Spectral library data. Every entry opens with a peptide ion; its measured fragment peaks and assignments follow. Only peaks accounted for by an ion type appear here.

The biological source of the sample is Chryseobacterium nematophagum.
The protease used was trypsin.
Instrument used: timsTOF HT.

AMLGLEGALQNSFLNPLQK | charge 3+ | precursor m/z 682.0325
mass=458.28;height=12 <a5+>,
mass=485.31;height=73 <y4+>,
mass=486.27;height=14 <b5+>,
mass=582.32;height=14 <y5-NH3+>,
mass=594.82;height=8 <y10++>,
mass=599.35;height=65 <y5+>,
mass=615.32;height=15 <b6+>,
mass=642.85;height=8 <y11-NH3++>,
mass=672.34;height=8 <b7+>,
mass=712.43;height=100 <y6+>,
mass=743.38;height=63 <b8+>,
mass=779.92;height=8 <y14++>,
mass=859.51;height=61 <y7+>,
mass=913.00;height=12 <y17-NH3++>,
mass=921.51;height=8 <y17++>,
mass=946.54;height=46 <y8+>,
mass=1043.55;height=13 <y9-NH3+>,
mass=1060.58;height=27 <y9+>,
mass=1170.63;height=37 <y10-H2O+>,
mass=1188.63;height=15 <y10+>,
mass=1412.75;height=16 <y13-NH3+>,
mass=1540.82;height=13 <y14-H2O+>,
mass=1711.88;height=10 <y16-NH3+>
Certainty: firm, 99%

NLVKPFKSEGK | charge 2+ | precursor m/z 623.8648
mass=327.20;height=5 <b3+>,
mass=420.21;height=5 <y4+>,
mass=548.31;height=3 <y5+>,
mass=566.84;height=1 <y10++>,
mass=589.30;height=3 <internal-PFKSE>,
mass=695.37;height=3 <y6+>,
mass=774.41;height=3 <y7-H2O+>,
mass=792.42;height=44 <y7+>,
mass=902.50;height=3 <y8-H2O+>,
mass=920.52;height=15 <y8+>,
mass=1019.59;height=14 <y9+>,
mass=1246.72;height=100 <p+>
Certainty: firm, 99%

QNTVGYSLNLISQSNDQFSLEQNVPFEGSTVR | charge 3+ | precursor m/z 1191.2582
mass=344.16;height=5 <b3+>,
mass=443.23;height=6 <b4+>,
mass=519.29;height=11 <y5+>,
mass=646.28;height=9 <b6-NH3+>,
mass=648.33;height=8 <y6+>,
mass=663.32;height=11 <b6+>,
mass=863.43;height=5 <b8+>,
mass=892.45;height=100 <y8+>,
mass=991.53;height=7 <y9+>,
mass=1090.55;height=12 <b10+>,
mass=1105.56;height=12 <y10+>,
mass=1185.23;height=8 <p-H2O+++>,
mass=1203.63;height=15 <b11+>,
mass=1233.62;height=10 <y11+>,
mass=1362.66;height=16 <y12+>,
mass=1418.71;height=9 <b13+>,
mass=2009.95;height=8 <b18+>,
mass=2097.00;height=7 <b19+>,
mass=2154.01;height=11 <y19+>,
mass=2369.09;height=40 <y21+>,
mass=2482.18;height=6 <y22+>,
mass=2581.21;height=8 <b23+>,
mass=2663.27;height=16 <b24-NH3+>,
mass=2680.29;height=90 <b24+>,
mass=2909.40;height=8 <y26+>,
mass=3129.49;height=5 <y28+>
Certainty: firm, 98%

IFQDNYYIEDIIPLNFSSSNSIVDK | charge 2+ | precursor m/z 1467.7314
mass=561.33;height=1 <y5+>,
mass=675.36;height=1 <y6+>,
mass=781.35;height=3 <b6+>,
mass=927.39;height=1 <b7-NH3+>,
mass=936.46;height=1 <y9+>,
mass=944.41;height=2 <b7+>,
mass=1057.50;height=1 <b8+>,
mass=1083.53;height=1 <y10+>,
mass=1186.56;height=1 <b9+>,
mass=1197.59;height=2 <y11+>,
mass=1301.57;height=1 <b10+>,
mass=1407.71;height=7 <y13+>,
mass=1414.65;height=3 <b11+>,
mass=1459.23;height=2 <p-NH3++>,
mass=1520.79;height=1 <y14+>,
mass=1527.74;height=6 <b12+>,
mass=2674.29;height=2 <y23+>,
mass=2934.43;height=100 <p+>
Certainty: firm, 99%